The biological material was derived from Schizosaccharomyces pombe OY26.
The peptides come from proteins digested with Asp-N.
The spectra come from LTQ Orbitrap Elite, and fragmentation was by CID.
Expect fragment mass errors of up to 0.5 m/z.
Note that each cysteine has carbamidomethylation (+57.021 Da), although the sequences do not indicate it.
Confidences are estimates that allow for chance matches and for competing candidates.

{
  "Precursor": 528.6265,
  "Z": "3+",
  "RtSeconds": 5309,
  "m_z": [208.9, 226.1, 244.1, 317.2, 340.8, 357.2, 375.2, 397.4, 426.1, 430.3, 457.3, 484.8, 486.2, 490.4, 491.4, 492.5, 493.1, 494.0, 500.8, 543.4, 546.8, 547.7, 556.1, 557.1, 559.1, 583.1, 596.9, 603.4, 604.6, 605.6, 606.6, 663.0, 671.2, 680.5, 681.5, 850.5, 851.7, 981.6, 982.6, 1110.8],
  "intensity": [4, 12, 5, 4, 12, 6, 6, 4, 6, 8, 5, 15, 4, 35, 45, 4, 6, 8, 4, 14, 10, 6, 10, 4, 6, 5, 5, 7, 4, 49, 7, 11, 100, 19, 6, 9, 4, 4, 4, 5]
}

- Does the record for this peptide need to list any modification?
  No modification to report.

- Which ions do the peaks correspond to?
  317.2 y3 +GIK | 430.3 y4 +L | 543.4 y5 +I | 680.5 y6 +H | 340.8 y6^2 | 397.4 y7^2 +I | 850.5 y8 +G | 426.1 y8^2 | 981.6 y9 +M | 491.4 y9^2 | 1110.8 y10 +E | 556.1 y10^2 | 605.6 y11^2 +V | 671.2 y12^2 +M | 490.4 y13^3 +K | 244.1 b2 +DK | 375.2 b3 +M | 603.4 b5 +VE | 663.0 b12^2 | 546.8 y10-H2O^2 | 226.1 b2-H2O | 357.2 b3-H2O | 457.3 b4-NH3 | 681.5 y6 isotope | 851.7 y8 isotope

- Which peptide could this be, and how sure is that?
  DKMVEMGIHILGIK (prob. 0.99)